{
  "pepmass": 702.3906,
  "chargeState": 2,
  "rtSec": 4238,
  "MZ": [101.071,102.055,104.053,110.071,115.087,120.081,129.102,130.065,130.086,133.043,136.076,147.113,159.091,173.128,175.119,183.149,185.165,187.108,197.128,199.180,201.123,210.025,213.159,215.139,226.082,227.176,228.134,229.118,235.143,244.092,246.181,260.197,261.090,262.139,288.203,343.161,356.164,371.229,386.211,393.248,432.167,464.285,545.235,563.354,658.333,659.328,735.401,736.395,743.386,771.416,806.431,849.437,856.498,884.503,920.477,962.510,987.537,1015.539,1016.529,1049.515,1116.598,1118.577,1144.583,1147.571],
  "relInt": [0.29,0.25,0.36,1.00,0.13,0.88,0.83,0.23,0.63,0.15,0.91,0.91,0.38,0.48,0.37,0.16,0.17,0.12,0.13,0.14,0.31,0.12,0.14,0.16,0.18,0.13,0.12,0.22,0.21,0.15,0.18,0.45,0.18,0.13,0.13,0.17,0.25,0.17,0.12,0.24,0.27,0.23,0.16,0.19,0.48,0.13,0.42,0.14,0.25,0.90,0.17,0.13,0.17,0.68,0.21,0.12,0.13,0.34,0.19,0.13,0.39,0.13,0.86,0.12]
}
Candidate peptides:
  RC[Carbamidomethyl]DIILLMEIK (99%)
Elemental formula: C61H110N16O17S2; Calculated monoisotopic mass: 1402.7676 Da; Precursor error: -0.7 ppm; Intensity explained: 38%; Residues whose order the peaks leave open: R1-D3
Assignments:
ion	m/z
y(1)	147.11
y(2)	260.20
b(3)	432.17
b(5)	658.33
b(6)	771.42
b(6)^2	386.21
b(7)	884.50
b(8)	1015.54
b(9)	1144.58
y(1)-H2O	129.10
y(1)-NH3	130.09
y(3)-H2O	371.23
Imm-E	102.06
Imm-M	104.05
Imm-C(cam)	133.04

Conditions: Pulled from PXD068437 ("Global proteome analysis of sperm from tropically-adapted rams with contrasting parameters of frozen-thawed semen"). The material is from Ovis aries. Label-free shotgun proteomics of sperm from tropically adapted hair rams classified as high or low semen freezability based on the loss of post-thaw motility. Each ram contributed two pooled sperm samples, from odd- and even-numbered collection days, each run in technical duplicate. The aim was to find proteins linked to sperm cryotolerance. Protease: trypsin. MS used: Q Exactive Plus.